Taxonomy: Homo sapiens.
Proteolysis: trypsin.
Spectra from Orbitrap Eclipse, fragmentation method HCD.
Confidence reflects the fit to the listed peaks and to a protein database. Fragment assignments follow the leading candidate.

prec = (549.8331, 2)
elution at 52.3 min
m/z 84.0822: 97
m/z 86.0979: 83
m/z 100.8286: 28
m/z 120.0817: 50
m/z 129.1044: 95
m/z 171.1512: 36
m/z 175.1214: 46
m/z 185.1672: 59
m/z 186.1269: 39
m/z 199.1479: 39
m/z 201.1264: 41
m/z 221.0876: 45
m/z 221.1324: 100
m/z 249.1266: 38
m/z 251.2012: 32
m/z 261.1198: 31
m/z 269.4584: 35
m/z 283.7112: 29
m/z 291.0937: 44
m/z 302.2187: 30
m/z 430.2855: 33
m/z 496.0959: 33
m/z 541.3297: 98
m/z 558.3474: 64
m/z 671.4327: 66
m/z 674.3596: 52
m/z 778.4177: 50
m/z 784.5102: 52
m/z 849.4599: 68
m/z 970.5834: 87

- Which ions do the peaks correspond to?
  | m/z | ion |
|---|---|
| 175.1214 | y1 |
| 430.2855 | y4 |
| 558.3474 | y5 |
| 671.4327 | y6 |
| 784.5102 | y7 |
| 970.5834 | y9 |
| 186.1269 | b2 |
| 541.3297 | p-NH3²⁺ |
| 84.0822 | immonium K-NH3 |
| 86.0979 | immonium L/I |

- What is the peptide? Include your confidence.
  KGELLQALAR, probability 0.90

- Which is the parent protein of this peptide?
  Tripartite motif-containing protein 54 (TRIM54, Q9BYV2), residues 228 to 237.

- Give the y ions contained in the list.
  y1, y4, y5, y6, y7 and y9.